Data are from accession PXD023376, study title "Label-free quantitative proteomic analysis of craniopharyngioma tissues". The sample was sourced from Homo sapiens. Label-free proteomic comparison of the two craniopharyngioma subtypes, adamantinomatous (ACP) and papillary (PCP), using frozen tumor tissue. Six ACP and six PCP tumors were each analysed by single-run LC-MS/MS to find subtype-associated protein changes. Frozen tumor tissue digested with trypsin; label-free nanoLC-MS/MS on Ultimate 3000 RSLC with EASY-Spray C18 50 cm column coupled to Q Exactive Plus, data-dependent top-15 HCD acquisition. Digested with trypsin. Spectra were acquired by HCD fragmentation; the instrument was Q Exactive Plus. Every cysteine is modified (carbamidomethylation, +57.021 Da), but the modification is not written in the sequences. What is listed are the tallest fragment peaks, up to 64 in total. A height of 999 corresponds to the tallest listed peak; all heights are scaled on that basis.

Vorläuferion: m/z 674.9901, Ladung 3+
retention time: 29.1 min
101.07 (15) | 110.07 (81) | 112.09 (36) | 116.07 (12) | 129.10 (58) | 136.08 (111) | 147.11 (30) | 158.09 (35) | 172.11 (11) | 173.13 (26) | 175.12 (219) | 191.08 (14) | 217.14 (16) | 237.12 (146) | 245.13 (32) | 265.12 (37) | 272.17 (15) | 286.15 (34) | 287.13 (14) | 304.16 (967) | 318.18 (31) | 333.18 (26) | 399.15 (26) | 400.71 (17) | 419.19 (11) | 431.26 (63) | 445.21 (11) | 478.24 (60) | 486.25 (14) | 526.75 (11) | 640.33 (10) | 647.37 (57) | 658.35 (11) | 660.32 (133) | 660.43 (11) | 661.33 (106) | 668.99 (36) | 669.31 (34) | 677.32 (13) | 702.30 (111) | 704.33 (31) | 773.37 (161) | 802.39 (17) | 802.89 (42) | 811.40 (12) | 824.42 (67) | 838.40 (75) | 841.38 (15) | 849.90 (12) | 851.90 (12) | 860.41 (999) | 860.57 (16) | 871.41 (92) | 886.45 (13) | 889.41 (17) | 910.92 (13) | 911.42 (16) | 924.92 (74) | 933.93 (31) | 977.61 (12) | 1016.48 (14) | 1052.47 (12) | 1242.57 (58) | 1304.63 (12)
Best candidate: TYGRPEGQYLRPGEDER [99%]
Mods: none | Precursor mass error: -3.5 ppm | Explained intensity: 78% | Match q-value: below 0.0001 | Protein's organism: Homo sapiens | Neutral mass: 2021.948 Da
Matched peaks: 101.07 is imm(Q) | 112.09 is imm(R-NH3) | 136.08 is imm(Y) | 158.09 is y1-NH3 | 175.12 is y1 | 237.12 is a2 | 265.12 is b2 | 286.15 is y2-H2O | 287.13 is y2-NH3 | 304.16 is y2 | 399.15 is int(PGED) | 419.19 is y3 | 445.21 is b8^2+ | 478.24 is b4 | 486.25 is y8^2+ | 526.75 is b9^2+ | 660.32 is y11^2+ | 661.33 is b11^2+ | 668.99 is parent-H2O^3+ | 669.31 is parent-NH3^3+ | 702.30 is y6 | 704.33 is b6 | 773.37 is y13^2+ | 802.89 is b14^2+ | 841.38 is y7-NH3 | 851.90 is b15-NH3^2+ | 860.41 is b15^2+ | 889.41 is b8 | 924.92 is b16^2+ | 1052.47 is b9 | 1304.63 is b11-NH3